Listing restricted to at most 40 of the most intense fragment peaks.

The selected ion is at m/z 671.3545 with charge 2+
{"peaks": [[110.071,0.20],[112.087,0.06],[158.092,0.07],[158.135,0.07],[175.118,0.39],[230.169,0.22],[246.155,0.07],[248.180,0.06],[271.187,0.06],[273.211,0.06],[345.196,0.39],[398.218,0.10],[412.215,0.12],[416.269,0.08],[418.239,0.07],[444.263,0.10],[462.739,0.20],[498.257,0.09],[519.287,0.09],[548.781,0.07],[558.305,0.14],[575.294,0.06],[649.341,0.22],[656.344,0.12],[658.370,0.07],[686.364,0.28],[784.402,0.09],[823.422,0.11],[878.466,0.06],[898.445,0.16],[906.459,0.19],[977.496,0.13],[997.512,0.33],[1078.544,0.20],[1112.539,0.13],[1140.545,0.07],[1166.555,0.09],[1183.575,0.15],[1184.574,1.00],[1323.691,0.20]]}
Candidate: [TMT6plex]-DVNQHTATAR
P(correct): 99%
PTMs: a TMT 6/10/11-plex tag on the N-terminus
Monoisotopic mass: 1340.7000 Da
Precursor error: -4.1 ppm
Intensity explained: 64%
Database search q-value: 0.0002
Stretches of unproven order: none
Peaks accounted for: y1 175.118; y2 246.155; y4 418.239; y5 519.287; y6 656.344; y7 784.402; y8 898.445; y9 997.512; b1 345.196; b2 444.263; b3 558.305; b4 686.364; b5 823.422; b5 2+ 412.215; b6 2+ 462.739; b7 2+ 498.257; b8 2+ 548.781; y1-NH3 158.092; b6-H2O 906.459; b7-H2O 977.496; b8-H2O 1078.544; b9-H2O 2+ 575.294; a2 416.269; a4 658.370; immonium H 110.071; immonium R-NH3 112.087; tag ion 230.169

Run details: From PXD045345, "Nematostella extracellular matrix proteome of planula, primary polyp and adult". organism=Nematostella vectensis. Proteolysis was carried out with trypsin. Instrument used: Q Exactive.